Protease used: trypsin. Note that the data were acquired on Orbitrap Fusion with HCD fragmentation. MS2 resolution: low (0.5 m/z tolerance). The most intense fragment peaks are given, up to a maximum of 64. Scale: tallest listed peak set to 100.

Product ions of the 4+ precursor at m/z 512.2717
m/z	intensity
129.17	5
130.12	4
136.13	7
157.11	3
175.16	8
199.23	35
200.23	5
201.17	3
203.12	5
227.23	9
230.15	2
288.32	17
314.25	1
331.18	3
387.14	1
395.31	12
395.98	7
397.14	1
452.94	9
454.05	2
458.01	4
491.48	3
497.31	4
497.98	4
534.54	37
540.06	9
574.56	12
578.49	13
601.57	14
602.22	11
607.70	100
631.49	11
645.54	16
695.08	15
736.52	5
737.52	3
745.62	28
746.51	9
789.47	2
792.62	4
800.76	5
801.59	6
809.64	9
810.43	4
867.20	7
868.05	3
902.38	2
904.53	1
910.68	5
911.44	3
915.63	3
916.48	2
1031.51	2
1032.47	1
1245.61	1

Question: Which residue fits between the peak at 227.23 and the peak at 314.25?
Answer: The two peaks differ by 87.02; this matches serine (S), residue mass 87.03.

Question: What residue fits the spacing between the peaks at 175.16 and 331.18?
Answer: The peaks are 156.02 apart, matching arginine (R) with residue mass 156.10.

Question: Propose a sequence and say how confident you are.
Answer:
- LLSDQTQLKDDVDMLRR	very strong

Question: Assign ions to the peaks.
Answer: 175.16 (y1), 331.18 (y2), 288.32 (y4++), 789.47 (y6), 395.31 (y6++), 904.53 (y7), 452.94 (y7++), 574.56 (y9++), 695.08 (y11++), 745.62 (y12++), 809.64 (y13++), 540.06 (y13+++), 867.20 (y14++), 578.49 (y14+++), 910.68 (y15++), 607.70 (y15+++), 227.23 (b2), 314.25 (b3), 157.11 (y1-H2O), 601.57 (y15-H2O+++), 199.23 (a2)